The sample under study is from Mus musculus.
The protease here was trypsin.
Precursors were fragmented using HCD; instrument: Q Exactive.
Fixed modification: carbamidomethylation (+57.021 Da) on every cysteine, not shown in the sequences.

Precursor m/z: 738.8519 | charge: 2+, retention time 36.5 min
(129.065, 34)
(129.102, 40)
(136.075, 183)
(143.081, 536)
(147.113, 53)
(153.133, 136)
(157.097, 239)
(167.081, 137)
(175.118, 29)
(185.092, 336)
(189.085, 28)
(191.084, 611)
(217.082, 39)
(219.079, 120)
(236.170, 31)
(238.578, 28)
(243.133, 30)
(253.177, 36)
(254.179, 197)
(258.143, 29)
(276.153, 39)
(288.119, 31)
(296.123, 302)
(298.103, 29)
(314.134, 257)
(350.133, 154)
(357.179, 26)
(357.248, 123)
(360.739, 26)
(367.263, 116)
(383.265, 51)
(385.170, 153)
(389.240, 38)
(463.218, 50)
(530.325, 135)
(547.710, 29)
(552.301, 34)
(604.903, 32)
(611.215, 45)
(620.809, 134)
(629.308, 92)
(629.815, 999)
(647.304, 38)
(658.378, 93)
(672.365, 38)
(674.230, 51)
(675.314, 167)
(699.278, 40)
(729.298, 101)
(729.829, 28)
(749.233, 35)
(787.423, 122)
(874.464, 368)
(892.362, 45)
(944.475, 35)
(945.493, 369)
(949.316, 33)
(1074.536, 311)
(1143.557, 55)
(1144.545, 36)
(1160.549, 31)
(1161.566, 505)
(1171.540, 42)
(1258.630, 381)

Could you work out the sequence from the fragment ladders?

For precursor m/z 738.8519 and charge 2+: neutral mass 1475.689 Da.

y series, read from the C-terminus, beginning at water plus a proton (19.018):
y1 153.133: +134.115 = K(+6.02)
y2 254.179: +101.046 = T
y3 367.263: +113.084 = L/I
y4 530.325: +163.062 = Y
y5 658.378: +128.053 = Q
y6 787.423: +129.045 = E
y7 874.464: +87.041 = S
y8 945.493: +71.029 = A
y9 1074.536: +129.043 = E
y10 1161.566: +87.030 = S
y11 1258.630: +97.064 = P
Difference between MH+ and the last y ion: 218.07 = perhaps A + M(+15.99), or M + S (order unknown)

Together the steps give [218.07]PSEASEQYLTK(+6), with each open stretch written as its mass. L is written for L/I.

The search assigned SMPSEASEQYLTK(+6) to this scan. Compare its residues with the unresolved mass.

218.07 = SM (calculated 218.073)
Total: 1475.691 Da calculated, 1475.689 Da from the precursor.

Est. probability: 0.99
Peaks accounted for:
imm Y	136.075
y1	153.133
int. PS-28	157.097
int. PS-18	167.081
int. PS	185.092
int. SE-28	189.085
a2	191.084
int. SE	217.082
b2	219.079
y2-18	236.170
y2	254.179
int. SEA	288.119
int. PSE-18	296.123
int. PSE	314.134
y3	367.263
int. PSEA	385.170
y4	530.325
y11-18^2+	620.809
y11^2+	629.815
y5	658.378
y6	787.423
y7	874.464
y8	945.493
y9	1074.536
y10-18	1143.557
y10-17	1144.545
y10	1161.566
y11	1258.630